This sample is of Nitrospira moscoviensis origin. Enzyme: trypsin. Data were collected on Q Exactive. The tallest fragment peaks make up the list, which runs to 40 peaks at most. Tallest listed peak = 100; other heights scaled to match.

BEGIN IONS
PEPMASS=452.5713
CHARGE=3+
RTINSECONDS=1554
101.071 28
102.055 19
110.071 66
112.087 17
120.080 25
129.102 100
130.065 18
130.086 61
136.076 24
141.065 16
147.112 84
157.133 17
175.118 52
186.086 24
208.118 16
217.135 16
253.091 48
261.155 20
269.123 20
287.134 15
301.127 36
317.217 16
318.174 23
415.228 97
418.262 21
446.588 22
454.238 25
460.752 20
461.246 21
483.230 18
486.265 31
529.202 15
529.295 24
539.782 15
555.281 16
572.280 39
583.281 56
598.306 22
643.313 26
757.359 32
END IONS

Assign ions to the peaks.
147.112: y1 +K | 261.155: y2 +N | 318.174: y3 +G | 415.228: y4 +P | 208.118: y4++ | 486.265: y5 +A | 301.127: b2 +HY | 572.280: b5 +VTA | 643.313: b6 +A | 757.359: b7 +N | 129.102: y1-H2O | 130.086: y1-NH3 | 483.230: b4-H2O | 186.086: internal-AN | 269.123: internal-PGN | 110.071: imm H | 136.076: imm Y

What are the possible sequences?
HYVTAANLAPGNK
P(correct): 0.99

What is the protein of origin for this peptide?
Uncharacterized protein (NITMOv2_2263, A0A0K2GCT6), residues 99 to 111.

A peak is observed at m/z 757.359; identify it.
m/z 757.359 is assigned as b7, that is, the first 7 residues (HYVTAAN), charge 1+.

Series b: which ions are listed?
b2, b5, b6 and b7.